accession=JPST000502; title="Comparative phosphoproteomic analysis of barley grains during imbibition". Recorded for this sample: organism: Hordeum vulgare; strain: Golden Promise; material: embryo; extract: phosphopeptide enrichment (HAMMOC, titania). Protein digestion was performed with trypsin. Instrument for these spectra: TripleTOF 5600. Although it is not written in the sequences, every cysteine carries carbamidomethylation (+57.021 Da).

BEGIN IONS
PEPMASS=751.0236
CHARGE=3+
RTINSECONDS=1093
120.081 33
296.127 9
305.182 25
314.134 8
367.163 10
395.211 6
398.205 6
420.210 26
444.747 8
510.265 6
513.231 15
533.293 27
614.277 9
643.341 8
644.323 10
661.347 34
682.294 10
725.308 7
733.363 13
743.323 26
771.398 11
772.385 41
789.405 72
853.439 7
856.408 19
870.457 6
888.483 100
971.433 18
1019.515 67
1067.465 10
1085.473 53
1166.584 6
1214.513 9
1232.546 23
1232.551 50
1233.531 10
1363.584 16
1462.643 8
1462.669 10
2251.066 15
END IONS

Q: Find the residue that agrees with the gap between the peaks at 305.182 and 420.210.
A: Delta = 115.028; match: aspartate (D) (residue mass 115.027).

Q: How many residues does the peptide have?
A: It has 20 residues.

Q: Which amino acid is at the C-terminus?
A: It is lysine (K).

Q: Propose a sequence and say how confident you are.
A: DPTAQTELDNFMVQQLDGTK (0.95)

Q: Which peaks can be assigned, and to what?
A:
mz,ion
120.08,imm(F)
296.13,b3-H2O
305.18,y3
314.13,b3
367.16,b4-H2O
395.21,y7 2+
398.21,int PTAQ
420.21,y4
444.75,y8 2+
510.27,y9 2+
513.23,b5
533.29,y5
614.28,b6
643.34,y6-H2O
644.32,y6-NH3
661.35,y6
725.31,b7-H2O
743.32,b7
771.40,y7-H2O
772.39,y7-NH3
789.41,y7
856.41,b8
870.46,y8-H2O
888.48,y8
971.43,b9
1019.52,y9
1067.47,b10-H2O
1085.47,b10
1166.58,y10
1214.51,b11-H2O
1232.55,b11
1363.58,b12
1462.64,b13
2251.07,prec

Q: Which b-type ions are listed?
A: b3, b5, b6, b7, b8, b9, b10, b11, b12 and b13.